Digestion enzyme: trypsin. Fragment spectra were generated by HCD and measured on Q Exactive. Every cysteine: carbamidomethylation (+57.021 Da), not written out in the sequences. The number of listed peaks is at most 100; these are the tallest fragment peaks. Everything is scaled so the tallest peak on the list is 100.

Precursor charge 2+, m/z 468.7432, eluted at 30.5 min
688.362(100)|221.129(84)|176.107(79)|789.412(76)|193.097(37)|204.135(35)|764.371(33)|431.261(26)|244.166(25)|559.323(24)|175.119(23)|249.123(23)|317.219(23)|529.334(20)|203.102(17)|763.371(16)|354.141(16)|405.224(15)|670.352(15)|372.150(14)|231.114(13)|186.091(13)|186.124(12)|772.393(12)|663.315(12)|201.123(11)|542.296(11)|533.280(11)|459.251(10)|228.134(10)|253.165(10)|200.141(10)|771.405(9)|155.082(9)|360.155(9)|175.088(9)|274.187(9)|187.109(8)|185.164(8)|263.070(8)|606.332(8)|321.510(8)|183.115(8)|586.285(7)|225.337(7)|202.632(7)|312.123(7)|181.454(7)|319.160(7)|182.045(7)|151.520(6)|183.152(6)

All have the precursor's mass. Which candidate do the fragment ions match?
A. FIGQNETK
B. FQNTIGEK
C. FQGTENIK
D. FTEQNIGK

Option: D; peptide: FTEQNIGK. Matched ions (b and y): 1 for A, 1 for B, 1 for C and 7 for D.

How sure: 99%
Fragment matches: 186.124 y(2)-H2O, 187.109 y(2)-NH3, 200.141 internal NI-CO, 204.135 y(2), 221.129 a(2), 228.134 internal NI, 231.114 b(2)-H2O, 249.123 b(2), 317.219 y(3), 354.141 internal EQN-H2O, 360.155 b(3)-H2O, 372.150 internal EQN, 431.261 y(4), 542.296 y(5)-NH3, 559.323 y(5), 670.352 y(6)-H2O, 688.362 y(6), 771.405 y(7)-H2O, 772.393 y(7)-NH3, 789.412 y(7)